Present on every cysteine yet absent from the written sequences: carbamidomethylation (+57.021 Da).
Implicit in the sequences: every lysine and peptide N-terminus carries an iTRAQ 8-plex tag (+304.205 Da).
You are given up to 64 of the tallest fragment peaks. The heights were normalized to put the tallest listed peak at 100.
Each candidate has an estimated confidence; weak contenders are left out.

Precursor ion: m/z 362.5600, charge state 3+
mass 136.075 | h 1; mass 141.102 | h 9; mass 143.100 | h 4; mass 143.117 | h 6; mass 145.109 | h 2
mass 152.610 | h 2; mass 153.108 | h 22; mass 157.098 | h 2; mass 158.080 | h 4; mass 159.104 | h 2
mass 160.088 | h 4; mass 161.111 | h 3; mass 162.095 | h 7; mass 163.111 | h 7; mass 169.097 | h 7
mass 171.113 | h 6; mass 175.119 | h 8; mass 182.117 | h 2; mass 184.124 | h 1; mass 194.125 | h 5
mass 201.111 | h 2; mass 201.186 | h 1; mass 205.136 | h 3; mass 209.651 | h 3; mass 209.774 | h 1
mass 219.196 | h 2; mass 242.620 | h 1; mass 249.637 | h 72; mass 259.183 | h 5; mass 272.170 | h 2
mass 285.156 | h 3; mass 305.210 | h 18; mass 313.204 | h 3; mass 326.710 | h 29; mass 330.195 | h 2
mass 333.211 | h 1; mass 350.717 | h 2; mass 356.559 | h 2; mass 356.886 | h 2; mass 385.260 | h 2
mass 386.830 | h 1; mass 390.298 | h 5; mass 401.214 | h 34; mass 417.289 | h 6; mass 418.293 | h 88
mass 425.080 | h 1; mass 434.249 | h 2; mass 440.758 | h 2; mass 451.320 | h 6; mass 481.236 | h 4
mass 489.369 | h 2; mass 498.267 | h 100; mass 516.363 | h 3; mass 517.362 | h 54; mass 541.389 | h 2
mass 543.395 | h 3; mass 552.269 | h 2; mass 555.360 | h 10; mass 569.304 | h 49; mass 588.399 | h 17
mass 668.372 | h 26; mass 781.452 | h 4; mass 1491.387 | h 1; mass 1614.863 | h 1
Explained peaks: 141.10: internal AP-28; 143.12: internal VA-28; 169.10: internal AP; 171.11: internal VA; 175.12: y_1; 201.11: y_3(2+); 249.64: y_4(2+); 285.16: y_5(2+); 305.21: intact tag; 356.56: parent-18(3+); 356.89: parent-17(3+); 390.30: a_1; 401.21: y_3; 418.29: b_1; 481.24: y_4-17; 489.37: a_2; 498.27: y_4; 517.36: b_2; 569.30: y_5; 588.40: b_3; 668.37: y_6
Peptide call: IVAPPER
Probability: 98%
Other contenders: none
Theoretical neutral mass: 1084.6547 Da
Mass error: +3.1 ppm

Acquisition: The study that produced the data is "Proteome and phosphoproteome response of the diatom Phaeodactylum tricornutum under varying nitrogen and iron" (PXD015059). organism=Phaeodactylum tricornutum. Conditions of this sample: material: cells. The proteins had been digested by trypsin. Instrument = LTQ Orbitrap Velos.